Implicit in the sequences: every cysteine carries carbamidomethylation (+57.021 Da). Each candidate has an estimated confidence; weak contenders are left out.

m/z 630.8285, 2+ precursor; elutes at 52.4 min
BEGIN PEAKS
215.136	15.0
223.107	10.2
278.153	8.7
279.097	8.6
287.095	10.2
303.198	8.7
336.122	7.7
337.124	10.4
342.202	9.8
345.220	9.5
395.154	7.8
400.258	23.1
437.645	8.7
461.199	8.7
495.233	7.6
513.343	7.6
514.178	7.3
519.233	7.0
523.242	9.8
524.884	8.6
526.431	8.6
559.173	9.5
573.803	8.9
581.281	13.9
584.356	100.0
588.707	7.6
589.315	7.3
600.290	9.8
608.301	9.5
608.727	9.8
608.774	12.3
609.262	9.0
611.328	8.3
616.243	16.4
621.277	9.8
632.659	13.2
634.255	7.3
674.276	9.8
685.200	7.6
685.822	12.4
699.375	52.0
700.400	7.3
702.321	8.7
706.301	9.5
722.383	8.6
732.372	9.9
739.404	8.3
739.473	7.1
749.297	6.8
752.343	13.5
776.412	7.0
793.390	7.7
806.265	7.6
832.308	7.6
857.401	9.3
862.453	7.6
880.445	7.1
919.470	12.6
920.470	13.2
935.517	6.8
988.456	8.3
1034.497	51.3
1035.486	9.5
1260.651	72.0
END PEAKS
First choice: LIDGYDPAAAVR, fairly high
Elemental formula: C56H89N15O18
Intensity explained: 31%
Bonds covered: 6 of 11
Protein's organism: Flavobacterium johnsoniae
Measured neutral mass: 1259.642 Da
What each peak is:
336.122	int DGY
342.202	b3
345.220	y3
584.356	y6
699.375	y7
862.453	y8
919.470	y9
920.470	y9 M+1
1034.497	y10

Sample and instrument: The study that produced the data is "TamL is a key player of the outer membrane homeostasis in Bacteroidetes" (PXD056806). Sample source (organism): Flavobacterium johnsoniae. The sample: medium: CYE medium. Protein cleavage by trypsin. Spectra from timsTOF Pro.